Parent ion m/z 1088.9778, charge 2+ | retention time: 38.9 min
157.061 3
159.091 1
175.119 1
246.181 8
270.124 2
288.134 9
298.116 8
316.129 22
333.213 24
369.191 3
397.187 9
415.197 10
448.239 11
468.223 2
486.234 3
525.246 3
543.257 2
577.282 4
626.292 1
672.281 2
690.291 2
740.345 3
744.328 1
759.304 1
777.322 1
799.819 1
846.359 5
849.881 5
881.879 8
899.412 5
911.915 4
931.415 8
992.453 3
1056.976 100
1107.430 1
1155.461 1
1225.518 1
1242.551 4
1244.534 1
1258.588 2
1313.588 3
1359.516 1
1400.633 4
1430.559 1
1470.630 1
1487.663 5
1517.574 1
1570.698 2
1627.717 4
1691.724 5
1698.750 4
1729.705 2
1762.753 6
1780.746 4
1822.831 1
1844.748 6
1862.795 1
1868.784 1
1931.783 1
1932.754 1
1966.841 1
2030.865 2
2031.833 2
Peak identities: 246.181 is y2+ +VK | 931.415 is b9+ | 1313.588 is b13+ | 1487.663 is b15+ +CA | 744.328 is b15++ | 1931.783 is b19+ | 2030.865 is b20+ +V | 846.359 is y8-H2O+ | 1470.630 is b15-NH3+
Leading candidate: VMSSSNPDLTGSHCAADEEVK
Certainty: 90%
Mods: none; Monoisotopic mass: 2175.9412 Da; Intensity explained: 10%; Backbone bonds with an ion: 5 of 20; Taxon: Mus musculus; Neutral mass: 2175.941 Da

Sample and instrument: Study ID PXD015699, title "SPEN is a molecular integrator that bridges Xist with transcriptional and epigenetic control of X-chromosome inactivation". The sample under study is from Mus musculus. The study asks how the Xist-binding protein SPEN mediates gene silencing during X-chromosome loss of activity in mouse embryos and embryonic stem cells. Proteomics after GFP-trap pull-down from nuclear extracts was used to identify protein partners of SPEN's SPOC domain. Conditions of this sample: material: nuclear extract; extract: GFP-trap immunoprecipitate. Digestion of the proteins employed trypsin. Precursors were fragmented using HCD; instrument: Q Exactive HF-X.